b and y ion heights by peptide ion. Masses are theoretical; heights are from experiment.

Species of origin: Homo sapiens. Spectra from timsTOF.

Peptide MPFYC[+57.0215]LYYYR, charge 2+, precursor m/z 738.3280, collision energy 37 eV
229.101  20 "b2" | 338.182  34 "y2"
376.169  54 "b3" | 501.246  100 "y3"
539.232  24 "b4" | 664.309  67 "y4"
699.263  9 "b5" | 777.393  26 "y5"
812.347  13 "b6" | 937.424  56 "y6"
975.410  12 "b7" | 1100.487  15 "y7"
1247.555  35 "y8" | 1301.537  8 "b9"
1344.608  26 "y9"

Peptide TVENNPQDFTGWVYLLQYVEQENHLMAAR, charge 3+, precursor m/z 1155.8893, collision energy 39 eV
330.166  93 "b3" | 444.209  53 "b4"
558.252  31 "b5" | 898.390  35 "b8"
989.496  80 "y16^2+" | 1039.030  100 "y17^2+"
1045.458  68 "b9" | 1146.506  57 "b10"
1160.581  46 "y19^2+" | 1203.528  37 "b11"
1211.105  33 "y20^2+" | 1284.639  32 "y21^2+"
1454.708  15 "y24^2+" | 1568.751  33 "y26^2+"

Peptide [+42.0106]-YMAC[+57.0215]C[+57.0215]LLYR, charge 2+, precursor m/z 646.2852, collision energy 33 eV
337.122  73 "b2" | 338.182  32 "y2"
408.159  60 "b3" | 451.266  26 "y3"
564.350  39 "y4" | 568.189  21 "b4"
724.381  36 "y5" | 728.220  44 "b5"
884.412  26 "y6" | 954.388  21 "b7"
955.449  100 "y7" | 1086.489  32 "y8"

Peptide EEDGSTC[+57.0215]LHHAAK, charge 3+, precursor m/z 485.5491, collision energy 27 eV
218.150  84 "y2" | 418.713  72 "y7^2+"
426.246  70 "y4" | 469.237  82 "y8^2+"
512.753  100 "y9^2+" | 541.264  88 "y10^2+"
563.305  60 "y5" | 598.777  94 "y11^2+"
619.221  50 "b6" | 619.249  57 "b11^2+"
663.299  50 "y12^2+" | 676.389  74 "y6"
836.420  74 "y7" | 937.467  40 "y8"
1024.499  57 "y9"

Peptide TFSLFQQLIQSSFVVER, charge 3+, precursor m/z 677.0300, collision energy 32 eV
249.123  51 "b2" | 304.162  43 "y2"
403.230  92 "y3" | 449.239  79 "b4"
476.248  86 "y8^2+" | 502.298  46 "y4"
596.308  58 "b5" | 649.367  50 "y5"
717.391  49 "y12^2+" | 724.366  61 "b6"
736.399  33 "y6" | 823.431  80 "y7"
852.425  43 "b7" | 890.983  76 "y15^2+"
951.489  100 "y8" | 965.509  44 "b8"
1064.573  39 "y9" | 1078.593  45 "b9"

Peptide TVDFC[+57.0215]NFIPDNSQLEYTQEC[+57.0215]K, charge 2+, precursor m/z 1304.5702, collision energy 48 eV
436.186  96 "y3" | 564.245  26 "y4"
665.292  57 "y5" | 828.356  50 "y6"
884.361  65 "b7" | 957.398  78 "y7"
997.445  100 "b8" | 1611.696  61 "y13"
1651.742  72 "b14"

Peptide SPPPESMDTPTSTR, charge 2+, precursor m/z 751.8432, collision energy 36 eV
379.198  93 "b4" | 464.246  100 "y4"
561.299  95 "y5" | 726.313  54 "b7"
777.374  60 "y7" | 995.446  30 "y9"
1221.542  48 "y11" | 1318.594  62 "y12"

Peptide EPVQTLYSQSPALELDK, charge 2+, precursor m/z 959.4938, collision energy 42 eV
454.230  61 "b4" | 504.266  66 "y4"
555.277  58 "b5" | 668.361  100 "b6"
785.440  42 "y7" | 831.425  72 "b7"
872.472  49 "y8" | 918.457  52 "b8"
1000.531  43 "y9" | 1087.563  60 "y10"
1250.626  66 "y11" | 1363.710  29 "y12"
1464.758  29 "y13" | 1543.764  63 "b14"
1592.817  31 "y14"

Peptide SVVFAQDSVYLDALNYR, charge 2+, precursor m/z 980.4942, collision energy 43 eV
286.176  44 "b3" | 433.245  100 "b4"
452.225  64 "y3" | 504.282  65 "b5"
565.309  42 "y4" | 632.340  40 "b6"
636.346  88 "y5" | 747.367  21 "b7"
751.373  54 "y6" | 834.399  26 "b8"
864.457  30 "y7" | 933.468  32 "b9"
1027.521  46 "y8" | 1096.531  16 "b10"
1126.589  28 "y9" | 1209.615  28 "b11"
1213.621  76 "y10" | 1324.642  28 "b12"
1328.648  40 "y11" | 1395.679  37 "b13"
1456.707  74 "y12" | 1508.763  18 "b14"
1527.744  29 "y13"